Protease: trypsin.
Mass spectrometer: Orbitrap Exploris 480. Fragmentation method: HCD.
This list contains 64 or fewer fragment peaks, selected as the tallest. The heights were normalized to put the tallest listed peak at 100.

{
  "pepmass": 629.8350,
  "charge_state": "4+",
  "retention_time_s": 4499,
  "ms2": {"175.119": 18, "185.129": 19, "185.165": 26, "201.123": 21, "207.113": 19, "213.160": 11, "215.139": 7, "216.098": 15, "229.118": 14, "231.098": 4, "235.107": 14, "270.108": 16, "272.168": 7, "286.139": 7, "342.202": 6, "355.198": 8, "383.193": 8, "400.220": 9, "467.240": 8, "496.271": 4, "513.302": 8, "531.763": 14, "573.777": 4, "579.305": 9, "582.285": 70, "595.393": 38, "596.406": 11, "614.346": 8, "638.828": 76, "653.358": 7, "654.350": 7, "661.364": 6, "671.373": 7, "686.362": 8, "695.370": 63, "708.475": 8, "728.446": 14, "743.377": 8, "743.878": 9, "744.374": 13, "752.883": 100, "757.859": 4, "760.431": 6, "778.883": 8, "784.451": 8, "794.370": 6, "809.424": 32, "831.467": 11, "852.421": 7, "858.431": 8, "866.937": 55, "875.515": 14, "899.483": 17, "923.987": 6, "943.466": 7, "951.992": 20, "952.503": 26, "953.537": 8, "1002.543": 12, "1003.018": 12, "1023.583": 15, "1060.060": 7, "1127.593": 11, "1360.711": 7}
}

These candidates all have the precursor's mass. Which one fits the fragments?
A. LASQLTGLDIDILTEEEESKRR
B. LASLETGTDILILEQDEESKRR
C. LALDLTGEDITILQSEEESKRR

A fits best. Per candidate, the matched b and y ions number 18 for A, 2 for B and 3 for C.

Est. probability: 99%
Interpreted peaks: [(175.12, "y1"), (185.13, "b2"), (201.12, "LD-CO internal"), (215.14, "LT internal"), (216.10, "SQ internal"), (229.12, "LD internal"), (231.10, "TE internal"), (286.14, "GLD internal"), (342.20, "LDI internal"), (383.19, "b4-NH3"), (400.22, "b4"), (467.24, "y7^2+"), (496.27, "b5-NH3"), (513.30, "b5"), (531.76, "y8^2+"), (573.78, "y9-NH3^2+"), (582.29, "y9^2+"), (614.35, "b6"), (638.83, "y10^2+"), (653.36, "b7-H2O"), (654.35, "b7-NH3"), (671.37, "b7"), (686.36, "y11-H2O^2+"), (695.37, "y11^2+"), (743.88, "y12-H2O^2+"), (744.37, "y12-NH3^2+"), (752.88, "y12^2+"), (784.45, "b8"), (809.42, "y13^2+"), (858.43, "y14-NH3^2+"), (866.94, "y14^2+"), (899.48, "b9"), (951.99, "y16^2+"), (1127.59, "b11")]